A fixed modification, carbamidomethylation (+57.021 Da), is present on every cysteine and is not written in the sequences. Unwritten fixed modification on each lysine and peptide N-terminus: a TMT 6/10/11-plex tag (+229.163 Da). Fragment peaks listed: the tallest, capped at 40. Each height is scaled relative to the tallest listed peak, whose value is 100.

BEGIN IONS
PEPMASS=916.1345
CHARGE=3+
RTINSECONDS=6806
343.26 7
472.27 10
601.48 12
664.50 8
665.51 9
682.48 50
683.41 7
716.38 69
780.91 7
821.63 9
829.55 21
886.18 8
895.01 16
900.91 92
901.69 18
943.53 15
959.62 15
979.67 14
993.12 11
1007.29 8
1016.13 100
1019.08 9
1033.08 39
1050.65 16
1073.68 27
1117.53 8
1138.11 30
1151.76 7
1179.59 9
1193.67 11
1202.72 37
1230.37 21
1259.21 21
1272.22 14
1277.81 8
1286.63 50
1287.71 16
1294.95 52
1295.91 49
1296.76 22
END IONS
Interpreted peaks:
m/z 343.26: b1
m/z 472.27: b2
m/z 601.48: b3
m/z 664.50: y6-H2O
m/z 665.51: y6-NH3
m/z 682.48: y6
m/z 683.41: y6 iso1
m/z 716.38: b4
m/z 780.91: b12-H2O^2+
m/z 821.63: y7-NH3
m/z 829.55: b5
m/z 943.53: b6
m/z 959.62: y18^2+
m/z 979.67: y9-NH3
m/z 1007.29: y19-H2O^2+
m/z 1016.13: y19^2+
m/z 1033.08: b17^2+
m/z 1050.65: y10-NH3
m/z 1073.68: y20^2+
m/z 1117.53: b8
m/z 1138.11: y21^2+
m/z 1151.76: y11-NH3
m/z 1179.59: b20^2+
m/z 1193.67: y22-H2O^2+
m/z 1202.72: y22^2+
m/z 1230.37: b21^2+
m/z 1277.81: b22-H2O^2+
m/z 1286.63: b22^2+
Best hit: LEEDINSSMTNS(fo)TAASRPPVTLR
Conf.: speculative, 30%
Also possible: LEEDINSSMT(fo)NSTAASRPPVTLR - speculative, 20%; LEEDINSSMTNST(fo)AASRPPVTLR - speculative, 15%; LEEDINS(fo)SMTNSTAASRPPVTLR - speculative, 10%
The site of the modification is ambiguous.
Measured neutral mass: 2745.382 Da

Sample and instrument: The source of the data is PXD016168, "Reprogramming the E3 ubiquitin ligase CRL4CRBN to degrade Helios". Derived from Homo sapiens. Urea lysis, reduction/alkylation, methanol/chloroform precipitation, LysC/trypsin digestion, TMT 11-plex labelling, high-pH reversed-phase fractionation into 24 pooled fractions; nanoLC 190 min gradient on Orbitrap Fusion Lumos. Sample details: run type: fraction series; strain: Jurkat; material: cells; health: T-cell acute lymphoblastic leukemia cell line; time: 4 hours; tmt channels: vehicle (DMSO) x3, ALV1 1 µM, ALV2 1 µM; fraction: 14. The sample was digested using trypsin. Mass spectrometer Orbitrap Fusion Lumos, fragmentation CID. Fragment m/z values are accurate only to about 0.5.